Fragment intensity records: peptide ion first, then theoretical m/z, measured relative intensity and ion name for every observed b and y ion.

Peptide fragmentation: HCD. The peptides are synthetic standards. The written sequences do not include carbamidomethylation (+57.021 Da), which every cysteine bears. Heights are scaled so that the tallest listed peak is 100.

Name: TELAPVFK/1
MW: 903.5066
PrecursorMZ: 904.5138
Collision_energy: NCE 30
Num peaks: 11
147.113 4 y1
231.098 17 b2
294.181 34 y2
344.182 22 b3
415.219 14 b4
490.302 100 y4
512.271 7 b5
561.340 15 y5
611.340 4 b6
674.424 11 y6
758.408 4 b7

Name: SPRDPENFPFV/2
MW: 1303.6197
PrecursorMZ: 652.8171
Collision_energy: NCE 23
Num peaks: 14
118.086 1 y1
265.155 3 y2
341.193 2 b3
362.207 71 y3
398.683 1 b7++
456.220 3 b4
472.217 11 b8++
509.276 9 y4
520.743 21 b9++
594.278 21 b10++
682.315 5 b6
796.358 15 b7
943.427 100 b8
1187.548 3 b10

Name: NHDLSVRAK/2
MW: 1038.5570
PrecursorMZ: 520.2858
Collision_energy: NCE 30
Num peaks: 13
147.113 8 y1
218.150 2 y2
252.109 72 b2
367.136 22 b3
374.251 6 y3
411.714 2 b7++
447.233 4 b8++
463.264 51 y8++
473.319 6 y4
480.220 4 b4
560.352 26 y5
673.436 42 y6
788.462 100 y7

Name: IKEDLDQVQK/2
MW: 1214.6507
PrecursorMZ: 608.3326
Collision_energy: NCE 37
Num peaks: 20
147.113 59 y1
242.186 46 b2
275.171 73 y2
357.687 2 b6++
371.229 35 b3
374.240 61 y3
421.716 2 b7++
423.222 1 y7++
486.256 23 b4
502.298 46 y4
551.791 76 y9++
599.340 7 b5
617.325 34 y5
714.367 10 b6
730.409 33 y6
842.425 11 b7
845.436 50 y7
941.494 5 b8
974.479 100 y8
1102.574 13 y9

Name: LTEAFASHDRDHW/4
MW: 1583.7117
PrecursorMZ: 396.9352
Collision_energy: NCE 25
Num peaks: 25
205.097 9 y1
215.139 12 b2
307.146 1 y4++
318.139 3 y7+++
341.818 4 y8+++
342.156 9 y2
344.182 4 b3
364.659 2 y5++
390.841 11 y9+++
414.520 3 y10+++
415.219 8 b4
433.189 17 y6++
476.705 47 y7++
491.216 7 y12+++
512.223 70 y8++
562.287 2 b5
585.757 50 y9++
613.284 7 y4
621.276 100 y10++
622.289 16 b11++
685.797 15 y11++
728.311 6 y5
865.370 3 y6
952.402 3 y7
1023.439 2 y8

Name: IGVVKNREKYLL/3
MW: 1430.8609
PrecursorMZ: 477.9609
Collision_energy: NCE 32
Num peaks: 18
132.102 10 y1
171.113 11 b2
245.186 9 y2
270.181 5 b3
408.249 1 y3
468.269 1 y7++
512.817 4 b9++
532.317 17 y8++
536.344 2 y4
581.851 31 y9++
594.348 58 b10++
631.385 14 y10++
650.890 13 b11++
659.896 100 y11++
821.488 1 y6
935.531 6 y7
1063.626 5 y8
1162.694 2 y9

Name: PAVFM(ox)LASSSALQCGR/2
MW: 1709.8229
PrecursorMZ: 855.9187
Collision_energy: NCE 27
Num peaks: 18
169.097 33 b2
175.119 29 y1
232.140 6 y2
268.166 39 b3
392.171 21 y3
415.234 10 b4
520.230 12 y4
562.269 22 b5
633.314 10 y5
704.351 8 y6
746.391 25 b7
791.383 40 y7
878.415 46 y8
965.447 100 y9
1036.484 92 y10
1149.568 61 y11
1296.604 29 y12
1443.672 34 y13

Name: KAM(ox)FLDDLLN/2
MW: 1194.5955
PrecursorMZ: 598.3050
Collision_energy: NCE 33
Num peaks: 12
133.061 100 y1
200.139 1 b2
246.145 22 y2
347.175 5 b3
361.681 1 b6++
419.194 2 b7++
494.243 5 b4
607.327 10 b5
722.354 10 b6
837.381 54 b7
950.465 69 b8
1063.549 19 b9